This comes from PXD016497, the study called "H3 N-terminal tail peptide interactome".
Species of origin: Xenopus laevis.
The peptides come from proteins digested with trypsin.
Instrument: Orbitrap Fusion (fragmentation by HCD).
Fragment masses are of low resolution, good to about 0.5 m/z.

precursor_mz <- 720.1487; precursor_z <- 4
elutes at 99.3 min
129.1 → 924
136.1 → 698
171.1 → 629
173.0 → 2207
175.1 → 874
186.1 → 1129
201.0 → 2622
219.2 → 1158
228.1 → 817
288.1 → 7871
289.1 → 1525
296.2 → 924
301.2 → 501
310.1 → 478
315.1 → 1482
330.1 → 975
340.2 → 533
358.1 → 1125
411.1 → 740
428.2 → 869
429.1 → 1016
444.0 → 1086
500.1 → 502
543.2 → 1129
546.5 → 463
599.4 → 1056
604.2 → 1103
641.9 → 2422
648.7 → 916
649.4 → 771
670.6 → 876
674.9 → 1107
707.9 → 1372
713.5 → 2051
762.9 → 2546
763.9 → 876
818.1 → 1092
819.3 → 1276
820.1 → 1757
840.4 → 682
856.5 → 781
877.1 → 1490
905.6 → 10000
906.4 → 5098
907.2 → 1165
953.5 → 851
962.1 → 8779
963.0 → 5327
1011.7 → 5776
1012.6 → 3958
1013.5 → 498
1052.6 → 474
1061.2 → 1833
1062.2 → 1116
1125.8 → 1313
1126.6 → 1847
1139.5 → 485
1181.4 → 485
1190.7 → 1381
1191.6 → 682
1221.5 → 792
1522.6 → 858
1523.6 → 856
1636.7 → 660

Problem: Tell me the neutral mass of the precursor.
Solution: Multiplying (m/z − 1.00728) by 4 gives a neutral mass of 2876.566 Da.

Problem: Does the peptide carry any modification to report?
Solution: No, none.

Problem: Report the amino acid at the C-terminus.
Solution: Arginine, symbol R.

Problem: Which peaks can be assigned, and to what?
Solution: 175.1 y(1); 288.1 y(2); 840.4 y(7); 599.4 y(11)^2+; 649.4 y(12)^2+; 713.5 y(13)^2+; 762.9 y(14)^2+; 819.3 y(15)^2+; 877.1 y(16)^2+; 905.6 y(17)^2+; 604.2 y(17)^3+; 641.9 y(18)^3+; 1011.7 y(19)^2+; 674.9 y(19)^3+; 1061.2 y(20)^2+; 707.9 y(20)^3+; 1125.8 y(21)^2+; 201.0 b(2); 428.2 b(4); 856.5 b(8); 1181.4 y(22)-H2O^2+; 296.2 b(3)-H2O; 411.1 b(4)-NH3; 173.0 a(2); 962.1 y(18)^2+ or b(19)^2+

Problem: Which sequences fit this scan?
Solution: LSINAEEVVLGDLVEVKGGDRIPADLR [secure, 99%]

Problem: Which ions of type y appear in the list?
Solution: y1, y2, y7, y11, y12, y13, y14, y15, y16, y17, y18, y19, y20 and y21.

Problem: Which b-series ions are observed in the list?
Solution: b2, b4 and b8.

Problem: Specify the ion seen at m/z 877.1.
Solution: The annotation at m/z 877.1 is y(16)^2+, which stands for the last 16 residues (DLVEVKGGDRIPADLR), charge 2+.